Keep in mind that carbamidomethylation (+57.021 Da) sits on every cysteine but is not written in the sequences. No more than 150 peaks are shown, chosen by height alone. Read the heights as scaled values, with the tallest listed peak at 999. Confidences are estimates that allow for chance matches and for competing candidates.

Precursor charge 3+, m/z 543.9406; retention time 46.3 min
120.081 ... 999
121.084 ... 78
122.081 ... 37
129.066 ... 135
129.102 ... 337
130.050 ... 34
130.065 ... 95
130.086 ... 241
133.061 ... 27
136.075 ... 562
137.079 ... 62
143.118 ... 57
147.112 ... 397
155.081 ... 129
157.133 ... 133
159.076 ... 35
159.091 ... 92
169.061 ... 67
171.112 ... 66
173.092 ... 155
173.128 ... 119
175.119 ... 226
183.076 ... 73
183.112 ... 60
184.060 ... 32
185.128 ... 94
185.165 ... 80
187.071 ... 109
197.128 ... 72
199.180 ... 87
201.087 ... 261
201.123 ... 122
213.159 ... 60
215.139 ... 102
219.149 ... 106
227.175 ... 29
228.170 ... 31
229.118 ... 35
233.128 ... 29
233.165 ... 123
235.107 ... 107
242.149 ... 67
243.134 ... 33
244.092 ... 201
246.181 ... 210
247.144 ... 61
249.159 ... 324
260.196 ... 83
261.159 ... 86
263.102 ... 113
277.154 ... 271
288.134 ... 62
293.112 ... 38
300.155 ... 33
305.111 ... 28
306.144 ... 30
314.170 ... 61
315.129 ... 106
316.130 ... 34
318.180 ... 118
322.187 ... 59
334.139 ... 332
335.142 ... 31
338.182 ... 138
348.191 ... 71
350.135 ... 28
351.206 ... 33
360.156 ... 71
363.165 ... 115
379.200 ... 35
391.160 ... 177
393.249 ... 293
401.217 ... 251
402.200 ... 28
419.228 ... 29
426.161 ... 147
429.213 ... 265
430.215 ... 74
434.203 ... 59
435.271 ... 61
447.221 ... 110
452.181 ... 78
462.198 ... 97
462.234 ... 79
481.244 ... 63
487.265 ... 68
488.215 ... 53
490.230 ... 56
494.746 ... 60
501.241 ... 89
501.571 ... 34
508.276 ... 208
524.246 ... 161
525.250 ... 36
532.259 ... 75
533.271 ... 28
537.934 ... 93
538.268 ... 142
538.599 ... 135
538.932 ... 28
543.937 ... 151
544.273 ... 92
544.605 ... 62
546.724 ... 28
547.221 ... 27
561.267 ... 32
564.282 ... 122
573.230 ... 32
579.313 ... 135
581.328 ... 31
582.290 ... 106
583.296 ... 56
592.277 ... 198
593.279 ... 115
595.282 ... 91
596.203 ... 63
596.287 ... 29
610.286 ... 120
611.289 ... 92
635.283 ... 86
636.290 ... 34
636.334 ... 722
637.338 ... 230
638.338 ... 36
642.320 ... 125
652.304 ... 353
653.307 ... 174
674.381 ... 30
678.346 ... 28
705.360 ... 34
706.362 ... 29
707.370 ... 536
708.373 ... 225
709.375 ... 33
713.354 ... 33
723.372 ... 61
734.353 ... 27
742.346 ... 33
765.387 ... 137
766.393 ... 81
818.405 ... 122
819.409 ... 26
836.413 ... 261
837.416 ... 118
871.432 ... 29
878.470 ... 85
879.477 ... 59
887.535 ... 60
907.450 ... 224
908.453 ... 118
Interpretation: EGFLYLAEAGADFVK (prob. 90%)
Modifications: none; Monoisotopic mass: 1628.8086 Da; Error: -5.3 ppm; Cleavages seen: 13 of 14; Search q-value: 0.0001
Peak assignments: immonium F 120.08; immonium F 13C 121.08; internal AG 129.07; y1-H2O 129.10; y1-NH3 130.09; immonium Y 136.08; immonium Y 13C 137.08; y1 147.11; internal LA-CO 157.13; a2 159.08; b2-H2O 169.06; internal AE-CO 173.09; internal AE-H2O 183.08; internal LA 185.13; b2 187.07; y3++ 197.13; internal AE 201.09; internal FV-CO 219.15; y2-H2O 228.17; internal FL-CO 233.17; internal DF-CO 235.11; internal GAD 244.09; y2 246.18; internal FV 247.14; internal LY-CO 249.16; internal FL 261.16; internal DF 263.10; internal LY 277.15; a3 306.14; internal LAE 314.17; internal AGAD 315.13; internal AGAD 13C 316.13; internal GFL 318.18; b3 334.14; b3 13C 335.14; internal YLA 348.19; internal GADF 391.16; y3 393.25; a4 419.23; b4-H2O 429.21; b4-H2O 13C 430.22; b4 447.22; internal GFLY 481.24; y4 508.28; precursor-H2O+++ 537.93; precursor-NH3+++ 538.27; precursor-NH3+++ 13C 538.60; precursor-NH3+++ 13C2 538.93; y5 579.31; a5 582.29; a5 13C 583.30; b5-H2O 592.28; b5-H2O 13C 593.28; b5 610.29; b5 13C 611.29; y6 636.33; y6 13C 637.34; y6 13C2 638.34; b6-H2O 705.36; b6-H2O 13C 706.36; y7 707.37; y7 13C 708.37; y7 13C2 709.38; b6 723.37; y8-H2O 818.41; y8-H2O 13C 819.41; y8 836.41; y8 13C 837.42; y9 907.45; y9 13C 908.45

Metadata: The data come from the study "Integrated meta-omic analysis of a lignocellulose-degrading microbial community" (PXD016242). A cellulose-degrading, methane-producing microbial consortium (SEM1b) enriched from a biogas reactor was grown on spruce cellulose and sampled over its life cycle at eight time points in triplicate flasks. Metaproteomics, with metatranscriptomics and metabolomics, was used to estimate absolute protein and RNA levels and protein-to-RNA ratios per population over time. Conditions of this sample: organism: SEM1b microbial consortium (Ruminiclostridium thermocellum, Coprothermobacter proteolyticus, Methanothermobacter thermautotrophicus and others); material: cells from culture; medium: spruce cellulose medium; time: 18 h. The proteins had been digested by trypsin. Data were collected with HCD fragmentation on Q Exactive.